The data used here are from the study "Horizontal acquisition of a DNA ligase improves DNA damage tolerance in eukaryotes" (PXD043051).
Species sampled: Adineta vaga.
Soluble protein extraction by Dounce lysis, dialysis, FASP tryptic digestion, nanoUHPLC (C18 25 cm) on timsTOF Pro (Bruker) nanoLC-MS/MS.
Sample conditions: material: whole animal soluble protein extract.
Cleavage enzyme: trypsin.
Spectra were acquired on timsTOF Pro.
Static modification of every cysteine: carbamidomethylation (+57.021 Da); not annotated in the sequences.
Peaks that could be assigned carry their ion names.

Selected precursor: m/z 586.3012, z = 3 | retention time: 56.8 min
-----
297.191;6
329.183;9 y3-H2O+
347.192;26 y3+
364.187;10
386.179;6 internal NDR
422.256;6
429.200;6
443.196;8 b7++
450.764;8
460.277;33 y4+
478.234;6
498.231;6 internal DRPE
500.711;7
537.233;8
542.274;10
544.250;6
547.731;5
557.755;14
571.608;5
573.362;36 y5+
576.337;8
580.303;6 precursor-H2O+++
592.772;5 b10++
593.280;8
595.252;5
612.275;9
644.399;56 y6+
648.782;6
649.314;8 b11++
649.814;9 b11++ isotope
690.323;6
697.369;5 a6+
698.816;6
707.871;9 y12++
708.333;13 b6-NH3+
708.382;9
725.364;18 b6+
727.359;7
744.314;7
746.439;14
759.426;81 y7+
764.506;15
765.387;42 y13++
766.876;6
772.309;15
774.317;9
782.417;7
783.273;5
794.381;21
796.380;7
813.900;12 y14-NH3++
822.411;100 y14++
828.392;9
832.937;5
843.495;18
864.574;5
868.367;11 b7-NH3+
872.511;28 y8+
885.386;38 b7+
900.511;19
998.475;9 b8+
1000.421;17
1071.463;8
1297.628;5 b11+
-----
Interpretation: INDRPECLDALIEAK
Conf.: 99%
Other contenders: none
Elemental formula: C74H125N21O26S
Backbone bonds with an ion: 10 of 14
Measured neutral mass: 1755.882 Da
Termini: one end was not made by the enzyme
Residues the ladder does not order: R4-E6, E13-K15